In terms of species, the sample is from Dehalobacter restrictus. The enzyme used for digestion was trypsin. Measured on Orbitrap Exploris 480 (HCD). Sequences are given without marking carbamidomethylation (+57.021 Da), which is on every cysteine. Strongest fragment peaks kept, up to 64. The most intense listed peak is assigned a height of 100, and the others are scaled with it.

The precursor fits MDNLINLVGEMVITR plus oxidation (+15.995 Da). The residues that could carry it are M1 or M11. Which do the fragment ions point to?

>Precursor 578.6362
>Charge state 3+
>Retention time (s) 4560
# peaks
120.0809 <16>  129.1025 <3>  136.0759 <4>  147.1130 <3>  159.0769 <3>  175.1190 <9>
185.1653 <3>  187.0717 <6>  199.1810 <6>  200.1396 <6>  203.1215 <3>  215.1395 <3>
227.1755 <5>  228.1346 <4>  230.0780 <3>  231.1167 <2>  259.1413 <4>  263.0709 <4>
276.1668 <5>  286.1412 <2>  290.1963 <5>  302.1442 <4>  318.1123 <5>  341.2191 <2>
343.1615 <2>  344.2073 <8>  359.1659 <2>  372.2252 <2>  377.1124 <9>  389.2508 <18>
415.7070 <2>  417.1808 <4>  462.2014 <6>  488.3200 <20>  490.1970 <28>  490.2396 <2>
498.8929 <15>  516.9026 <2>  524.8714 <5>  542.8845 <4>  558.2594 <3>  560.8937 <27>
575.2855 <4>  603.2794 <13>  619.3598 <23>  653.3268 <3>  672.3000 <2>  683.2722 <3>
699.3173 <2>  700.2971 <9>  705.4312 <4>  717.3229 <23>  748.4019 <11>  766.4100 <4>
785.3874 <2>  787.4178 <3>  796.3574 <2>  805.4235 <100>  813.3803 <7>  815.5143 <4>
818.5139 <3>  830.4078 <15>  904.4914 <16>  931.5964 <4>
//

A fit to b4 at 490.1970, y5 at 619.3598 and y7 at 805.4235 is obtained with M1 and not with M11. M1 bears the modification, and the peptide is M[Oxidation]DNLINLVGEMVITR.

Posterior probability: 0.99
Fragment assignments:
* 159.0769 = internal GE-CO
* 175.1190 = y1
* 187.0717 = internal GE
* 199.1810 = internal LI-CO
* 200.1396 = internal NL-CO
* 203.1215 = internal MV-CO
* 215.1395 = internal IT
* 227.1755 = internal LI
* 228.1346 = internal NL
* 230.0780 = internal DN
* 231.1167 = internal MV
* 259.1413 = y2-NH3
* 263.0709 = b2
* 276.1668 = y2
* 286.1412 = internal VGE
* 318.1123 = internal GEM
* 341.2191 = internal NLI
* 343.1615 = internal DNL
* 372.2252 = y3-NH3
* 377.1124 = b3
* 389.2508 = y3
* 417.1808 = internal VGEM
* 462.2014 = a4
* 488.3200 = y4
* 490.1970 = b4
* 575.2855 = a5
* 603.2794 = b5
* 619.3598 = y5
* 653.3268 = b6-CH4SO
* 699.3173 = b6-H2O
* 700.2971 = b6-NH3
* 717.3229 = b6
* 748.4019 = y6
* 766.4100 = b7-CH4SO
* 787.4178 = y7-H2O
* 805.4235 = y7
* 813.3803 = b7-NH3
* 830.4078 = b7
* 904.4914 = y8